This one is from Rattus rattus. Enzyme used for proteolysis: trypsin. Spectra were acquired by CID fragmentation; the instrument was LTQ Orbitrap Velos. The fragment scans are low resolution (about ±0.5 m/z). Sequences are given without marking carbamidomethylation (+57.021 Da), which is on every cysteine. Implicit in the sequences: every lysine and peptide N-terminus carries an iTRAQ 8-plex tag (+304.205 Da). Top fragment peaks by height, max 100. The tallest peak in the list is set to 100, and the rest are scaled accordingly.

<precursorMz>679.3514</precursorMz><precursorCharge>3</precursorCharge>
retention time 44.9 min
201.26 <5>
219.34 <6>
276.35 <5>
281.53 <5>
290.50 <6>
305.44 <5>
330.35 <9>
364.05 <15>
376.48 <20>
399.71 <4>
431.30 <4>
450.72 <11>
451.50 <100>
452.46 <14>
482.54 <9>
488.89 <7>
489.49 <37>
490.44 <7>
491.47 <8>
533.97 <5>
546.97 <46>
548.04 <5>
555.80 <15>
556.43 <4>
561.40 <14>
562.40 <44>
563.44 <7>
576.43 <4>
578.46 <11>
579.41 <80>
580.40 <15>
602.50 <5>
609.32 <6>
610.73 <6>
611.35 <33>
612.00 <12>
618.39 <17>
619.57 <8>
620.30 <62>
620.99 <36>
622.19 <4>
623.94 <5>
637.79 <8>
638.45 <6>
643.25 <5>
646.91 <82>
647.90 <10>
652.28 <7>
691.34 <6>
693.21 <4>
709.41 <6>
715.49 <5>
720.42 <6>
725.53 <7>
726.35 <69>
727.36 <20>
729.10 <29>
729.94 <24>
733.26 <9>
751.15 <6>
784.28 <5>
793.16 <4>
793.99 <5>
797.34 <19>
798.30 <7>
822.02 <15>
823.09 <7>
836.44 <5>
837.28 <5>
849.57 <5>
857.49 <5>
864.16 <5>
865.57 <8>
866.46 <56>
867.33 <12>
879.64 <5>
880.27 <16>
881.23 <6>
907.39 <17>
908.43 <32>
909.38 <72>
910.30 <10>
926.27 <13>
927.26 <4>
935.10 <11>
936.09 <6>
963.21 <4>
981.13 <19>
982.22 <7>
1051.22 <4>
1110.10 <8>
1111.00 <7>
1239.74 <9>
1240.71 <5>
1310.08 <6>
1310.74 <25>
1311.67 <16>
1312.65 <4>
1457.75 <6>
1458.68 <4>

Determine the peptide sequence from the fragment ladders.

The precursor is at m/z 679.3514, its charge is 3+, and its neutral mass is 2035.032 Da.

y ladder, read from the C-terminal end, beginning with water plus a proton (19.018):
y1 451.50: +432.48 = K(+304.21)
y2 579.41: +127.91 = Q
y3 726.35: +146.94 = F
y4 797.34: +70.99 = A
Delta (MH+ - last y): 1238.70 = unidentified residues

The b series is read from the N-terminus and starts from a proton (1.007):
b1 376.48: +375.47 = A with the terminal +304.21
b2 489.49: +113.01 = L/I
b3 618.39: +128.90 = E
b4 733.26: +114.87 = D
b5 880.27: +147.01 = perhaps F, or M(+15.99)
b(n) 1239.74: +359.47 = unidentified residues
b(n) 1310.74: +71.00 = A
b(n) 1457.75: +147.01 = F
Between the last b ion and the whole peptide (MH+ - H2O): 560.28 = a gap that may be K(+304.21) + Q (this step gives no order)

Result: ALED<147.01><359.47>AFQK, incomplete where a mass is shown. I and L are not distinguished.

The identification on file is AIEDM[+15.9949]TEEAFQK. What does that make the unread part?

M[+15.9949] weighs 147.035, for the gap of 147.01.
TEE weighs 359.133, for the gap of 359.47.
Calculated mass 2035.039 Da; observed 2035.032 Da.

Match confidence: secure
What each peak is: 451.50 (y1), 646.91 (b9-H2O^2), 579.41 (y2), 726.35 (y3), 620.30 (b8^2), 546.97 (b7-H2O^2), 562.40 (y2-NH3), 489.49 (b2), 611.35 (b8-H2O^2), 1310.74 (b9), 727.36 (y3 13C), 376.48 (b1), 797.34 (y4), 618.39 (b3), 1311.67 (b9 13C), 880.27 (b5), 822.02 (y11-H2O^2), 580.40 (y2 13C), 364.05 (y3^2), 555.80 (b7^2), 452.46 (y1 13C), 561.40 (y2-H2O), 1239.74 (b8), 733.26 (b4), 482.54 (b6-H2O^2), 491.47 (b6^2), 619.57 (b3 13C), 652.28 (y8^2), 490.44 (b2 13C), 798.30 (y4 13C), 563.44 (y2-NH3 13C), 881.23 (b5 13C), 709.41 (y3-NH3), 1457.75 (b10), 1240.71 (b8 13C), 715.49 (b4-H2O), 1458.68 (b10 13C)